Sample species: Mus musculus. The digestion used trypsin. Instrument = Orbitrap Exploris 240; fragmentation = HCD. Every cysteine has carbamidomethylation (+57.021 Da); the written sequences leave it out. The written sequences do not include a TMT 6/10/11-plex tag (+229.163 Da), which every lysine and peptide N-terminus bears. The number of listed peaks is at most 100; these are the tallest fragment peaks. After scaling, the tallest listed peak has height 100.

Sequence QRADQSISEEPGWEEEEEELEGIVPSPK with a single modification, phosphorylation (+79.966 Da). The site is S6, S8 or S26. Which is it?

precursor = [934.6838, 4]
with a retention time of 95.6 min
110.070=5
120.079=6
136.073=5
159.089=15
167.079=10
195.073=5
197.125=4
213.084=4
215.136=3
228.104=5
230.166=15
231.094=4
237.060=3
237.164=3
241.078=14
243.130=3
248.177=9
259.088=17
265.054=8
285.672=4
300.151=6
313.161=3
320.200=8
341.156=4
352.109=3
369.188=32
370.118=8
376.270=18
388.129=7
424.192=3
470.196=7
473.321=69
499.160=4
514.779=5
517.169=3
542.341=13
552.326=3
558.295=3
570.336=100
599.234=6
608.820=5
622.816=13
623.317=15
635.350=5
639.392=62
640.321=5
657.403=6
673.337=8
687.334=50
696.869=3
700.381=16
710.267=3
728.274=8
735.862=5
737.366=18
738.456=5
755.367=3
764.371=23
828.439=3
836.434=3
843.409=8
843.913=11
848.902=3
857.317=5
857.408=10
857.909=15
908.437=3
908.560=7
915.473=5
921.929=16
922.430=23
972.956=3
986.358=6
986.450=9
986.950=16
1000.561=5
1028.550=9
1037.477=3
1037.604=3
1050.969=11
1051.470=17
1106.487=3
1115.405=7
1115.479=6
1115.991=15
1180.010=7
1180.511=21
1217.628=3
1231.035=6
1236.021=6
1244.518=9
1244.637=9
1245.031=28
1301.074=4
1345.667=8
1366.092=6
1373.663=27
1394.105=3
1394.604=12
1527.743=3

Placement on S26 fits y4++ at 369.188, b10++ at 687.334 and b10 at 1373.663; placement on S8 does not. y4++ at 369.188, b10++ at 687.334 and b10 at 1373.663 can be explained by S26 but not by S6. The modification lies on S26, hence QRADQSISEEPGWEEEEEELEGIVPS(+79.97)PK.

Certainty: very high, 99%
Interpreted peaks: y1 = 376.270; y2 = 473.321; y2++ = 237.164; y3 = 640.321; y4 = 737.366; y4++ = 369.188; y5 = 836.434; b4 = 700.381; b5 = 828.439; b6 = 915.473; b7 = 1028.550; b7++ = 514.779; b8++ = 558.295; b9++ = 622.816; b10 = 1373.663; b10++ = 687.334; b11++ = 735.862; b12 = 1527.743; b12++ = 764.371; b13++ = 857.408; b14++ = 921.929; b15++ = 986.450; b16++ = 1050.969; b18++ = 1180.010; b20++ = 1301.074; b22++ = 1394.105; y3-H3PO4 = 542.341; y4-H3PO4 = 639.392; y4-H3PO4++ = 320.200; y5-H3PO4 = 738.456; y7-H3PO4 = 908.560; y8-H3PO4 = 1037.604; b12-H2O++ = 755.367; b13-NH3++ = 848.902; b17-H2O++ = 1106.487; b19-NH3++ = 1236.021; a7 = 1000.561; a10 = 1345.667; int. VP = 197.125; int. EL-CO = 215.136; int. EE-CO = 231.094; int. PS(+79.97)-CO = 237.060; int. EE-H2O = 241.078; int. EL = 243.130; int. EE = 259.088; int. PS(+79.97) = 265.054; int. LEG = 300.151; int. PGW = 341.156; int. EEE-H2O = 370.118; int. EEE = 388.129; int. EPGW = 470.196; int. EEEE = 517.169; int. PGWEE = 599.234; int. PGWEEE = 728.274; imm W = 159.089; whole tag = 230.166; b9++ isotope = 623.317; b13++ isotope = 857.909; b14++ isotope = 922.430; b15++ isotope = 986.950; b16++ isotope = 1051.470